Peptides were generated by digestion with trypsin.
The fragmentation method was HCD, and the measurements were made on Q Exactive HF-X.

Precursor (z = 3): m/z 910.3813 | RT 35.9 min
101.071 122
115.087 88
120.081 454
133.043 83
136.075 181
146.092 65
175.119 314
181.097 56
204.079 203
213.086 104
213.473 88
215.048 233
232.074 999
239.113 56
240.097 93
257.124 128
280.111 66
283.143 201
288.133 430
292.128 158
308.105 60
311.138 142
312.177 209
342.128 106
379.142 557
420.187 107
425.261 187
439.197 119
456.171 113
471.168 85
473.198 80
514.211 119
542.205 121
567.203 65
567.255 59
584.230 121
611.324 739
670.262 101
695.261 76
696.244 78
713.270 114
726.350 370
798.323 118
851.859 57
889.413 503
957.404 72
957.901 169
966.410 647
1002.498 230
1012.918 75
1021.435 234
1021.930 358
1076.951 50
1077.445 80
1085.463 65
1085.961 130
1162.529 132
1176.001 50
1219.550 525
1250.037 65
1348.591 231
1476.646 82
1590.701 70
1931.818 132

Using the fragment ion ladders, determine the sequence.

The precursor at m/z 910.3813 with charge 3+ has a neutral mass of 2728.122 Da.

With water plus a proton (19.018) as the starting point, the y ladder from the C-terminus reads:
y1 175.119: +156.101 = R
y2 312.177: +137.058 = H
y3 425.261: +113.084 = L/I
y? 611.324: +186.063 = a gap that fits W, or A + D, or E + G (order open)
y? 726.350: +115.026 = D
y? 889.413: +163.063 = Y
y? 1002.498: +113.085 = L/I
y? 1162.529: +160.031 = C(+57.02)
y? 1219.550: +57.021 = G
y? 1348.591: +129.041 = E
y? 1476.646: +128.055 = Q
y? 1590.701: +114.055 = N
y? 1931.818: +341.117 = unidentified residues
The whole peptide (MH+) lies 797.31 above the last y ion, matching unidentified residues

b ions read from the N-terminal end; the starting point is a proton (1.007):
b2 232.074: +231.067 = a gap that fits A + C(+57.02) (order open)
b3 379.142: +147.068 = F
b4 542.205: +163.063 = Y
b5 670.262: +128.057 = Q
b6 798.323: +128.061 = Q

Together the steps give <231.067>FYQQ<341.117>NQEGC[Carbamidomethyl]LYD<186.063>LHR, with each open stretch written as its mass. L stands for leucine or isoleucine, which have the same mass.

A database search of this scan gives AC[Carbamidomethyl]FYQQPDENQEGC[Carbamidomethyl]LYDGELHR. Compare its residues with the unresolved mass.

Gap 231.067 -> AC[Carbamidomethyl] (231.068)
Gap 341.117 -> PDE (341.122)
Gap 186.063 -> GE (186.064)
Total: 2728.128 Da calculated, 2728.122 Da from the precursor.

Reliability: 0.99
Marked peaks: b2 at 232.074, y5 at 611.324, y16^2 at 966.410, b3 at 379.142, y10 at 1219.550, y7 at 889.413, imm(F) at 120.081, y6 at 726.350, y17-NH3^2 at 1021.930, y1 at 175.119, y17-H2O^2 at 1021.435, y11 at 1348.591, y8 at 1002.498, y2 at 312.177, a2 at 204.079, int(FY-CO) at 283.143, y3 at 425.261, imm(Y) at 136.075, y16-NH3^2 at 957.901, int(YQ) at 292.128, int(FY) at 311.138, y16 at 1931.818, y9 at 1162.529, y18-NH3^2 at 1085.961, int(QQ) at 257.124, imm(Q) at 101.071, int(PDENQ) at 584.230, b4 at 542.205, int(FYQ) at 439.197, a4 at 514.211, b6 at 798.323, int(PDENQE) at 713.270, int(PDEN) at 456.171, int(YQQ) at 420.187, int(PDE) at 342.128, int(PD) at 213.086, b5 at 670.262, int(C[Carbamidomethyl]FY) at 471.168, imm(C(cam)) at 133.043, y12 at 1476.646, y16-H2O^2 at 957.404, y13 at 1590.701, int(C[Carbamidomethyl]F-CO) at 280.111, y18-H2O^2 at 1085.463, int(C[Carbamidomethyl]F) at 308.105, int(FYQQ) at 567.255, y14-NH3^2 at 851.859, y19^2 at 1176.001